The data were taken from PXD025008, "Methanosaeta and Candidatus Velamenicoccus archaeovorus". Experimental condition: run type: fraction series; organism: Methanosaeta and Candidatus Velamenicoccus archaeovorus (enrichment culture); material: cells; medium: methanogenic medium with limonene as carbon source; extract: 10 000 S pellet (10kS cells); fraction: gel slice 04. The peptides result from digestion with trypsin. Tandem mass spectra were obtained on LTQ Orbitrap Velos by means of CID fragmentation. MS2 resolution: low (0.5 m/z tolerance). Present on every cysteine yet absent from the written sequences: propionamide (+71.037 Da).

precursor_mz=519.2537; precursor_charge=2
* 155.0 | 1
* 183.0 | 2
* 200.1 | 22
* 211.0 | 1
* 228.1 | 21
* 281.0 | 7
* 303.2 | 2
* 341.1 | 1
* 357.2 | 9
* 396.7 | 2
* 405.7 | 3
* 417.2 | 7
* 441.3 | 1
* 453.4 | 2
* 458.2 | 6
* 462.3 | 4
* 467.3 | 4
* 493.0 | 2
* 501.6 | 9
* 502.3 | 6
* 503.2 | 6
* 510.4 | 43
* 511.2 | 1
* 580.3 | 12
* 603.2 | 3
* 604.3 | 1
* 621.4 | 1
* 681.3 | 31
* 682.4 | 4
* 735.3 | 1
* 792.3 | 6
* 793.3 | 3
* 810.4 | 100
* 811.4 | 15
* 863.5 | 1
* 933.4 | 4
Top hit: NIETYNQR [very strong, 99%]
Mods: none | Formula: C43H68N14O16 | Precursor error: -0.9 ppm | Matched intensity: 84% | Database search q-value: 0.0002 | Observed mass: 1036.493 Da | Residues whose order the peaks leave open: Q7-R8
Labelled peaks: 200.1 [a2], 228.1 [b2], 303.2 [y2], 357.2 [b3], 405.7 [y6(2+)], 417.2 [y3], 458.2 [b4], 462.3 [y7(2+)], 510.4 [prec-H2O(2+)], 580.3 [y4], 603.2 [b5-H2O], 681.3 [y5], 682.4 [y5 isotope], 735.3 [b6], 792.3 [y6-H2O], 810.4 [y6], 811.4 [y6 isotope]